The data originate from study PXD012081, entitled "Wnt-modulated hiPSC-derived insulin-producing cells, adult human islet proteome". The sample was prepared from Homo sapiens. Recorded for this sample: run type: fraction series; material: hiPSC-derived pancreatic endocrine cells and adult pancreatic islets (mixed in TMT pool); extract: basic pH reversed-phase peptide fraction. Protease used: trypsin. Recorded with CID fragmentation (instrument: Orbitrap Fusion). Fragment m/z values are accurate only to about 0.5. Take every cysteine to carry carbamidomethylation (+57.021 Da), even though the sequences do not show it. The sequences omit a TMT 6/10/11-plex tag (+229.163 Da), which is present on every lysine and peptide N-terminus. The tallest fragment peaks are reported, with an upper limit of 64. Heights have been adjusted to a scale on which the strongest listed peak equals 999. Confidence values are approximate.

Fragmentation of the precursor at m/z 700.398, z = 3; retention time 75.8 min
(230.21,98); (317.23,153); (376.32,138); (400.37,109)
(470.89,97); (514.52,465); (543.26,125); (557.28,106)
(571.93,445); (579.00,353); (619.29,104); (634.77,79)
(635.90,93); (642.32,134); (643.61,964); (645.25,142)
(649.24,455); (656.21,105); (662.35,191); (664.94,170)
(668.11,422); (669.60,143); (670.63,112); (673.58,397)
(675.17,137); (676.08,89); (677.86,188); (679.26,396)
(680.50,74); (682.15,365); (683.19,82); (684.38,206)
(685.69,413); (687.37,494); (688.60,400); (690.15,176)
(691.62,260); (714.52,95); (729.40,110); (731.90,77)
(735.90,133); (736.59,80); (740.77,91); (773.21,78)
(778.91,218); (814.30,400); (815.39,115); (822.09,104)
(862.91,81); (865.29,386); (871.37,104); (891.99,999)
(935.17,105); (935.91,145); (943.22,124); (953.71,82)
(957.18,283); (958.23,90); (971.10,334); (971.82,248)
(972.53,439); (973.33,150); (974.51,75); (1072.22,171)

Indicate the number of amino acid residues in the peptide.
15 residues.

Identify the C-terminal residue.
Lysine [K].

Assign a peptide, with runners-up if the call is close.
SPEVGDEEALRPLTK
Chance of being right: 99%

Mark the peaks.
891.99,y14²⁺
643.61,y9²⁺
687.37,y4
514.52,y7²⁺
814.30,b6
579.00,y8²⁺
778.91,y12²⁺
317.23,b1
376.32,y1
642.32,b4
543.26,b3
815.39,b6+i
729.40,y11²⁺
862.91,b14²⁺

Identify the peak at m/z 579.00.
The peak at m/z 579.00 belongs to y8²⁺, i.e. the last 8 residues (EALRPLTK), charge 2+.

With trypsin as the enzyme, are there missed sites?
The peptide contains none.

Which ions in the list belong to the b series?
b1, b3, b4, b6 and b14.

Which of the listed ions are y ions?
y1, y4, y7, y8, y9, y11, y12 and y14.